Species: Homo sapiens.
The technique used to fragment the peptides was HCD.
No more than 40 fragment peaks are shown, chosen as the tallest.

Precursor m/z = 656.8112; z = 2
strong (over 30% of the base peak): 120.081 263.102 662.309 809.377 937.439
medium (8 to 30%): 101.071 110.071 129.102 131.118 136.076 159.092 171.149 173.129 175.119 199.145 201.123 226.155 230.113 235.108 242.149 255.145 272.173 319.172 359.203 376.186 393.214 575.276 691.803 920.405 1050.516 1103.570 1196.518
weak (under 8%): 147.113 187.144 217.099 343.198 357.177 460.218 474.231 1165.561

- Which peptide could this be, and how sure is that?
  FDLQFSTDSPR
Estimated probability: 99%

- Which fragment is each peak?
  175.119 [y_1], 272.173 [y_2], 359.203 [y_3], 474.231 [y_4], 575.276 [y_5], 662.309 [y_6], 809.377 [y_7], 937.439 [y_8], 1050.516 [y_9], 263.102 [b_2], 376.186 [b_3], 255.145 [y_2-NH3], 920.405 [y_8-NH3], 460.218 [y_8-H2O^2], 235.108 [a_2], 242.149 [internal LQ], 357.177 [internal DLQ], 101.071 [Imm-Q], 120.081 [Imm-F]

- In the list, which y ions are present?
  y1, y2, y3, y4, y5, y6, y7, y8 and y9.

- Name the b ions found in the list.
  b2 and b3.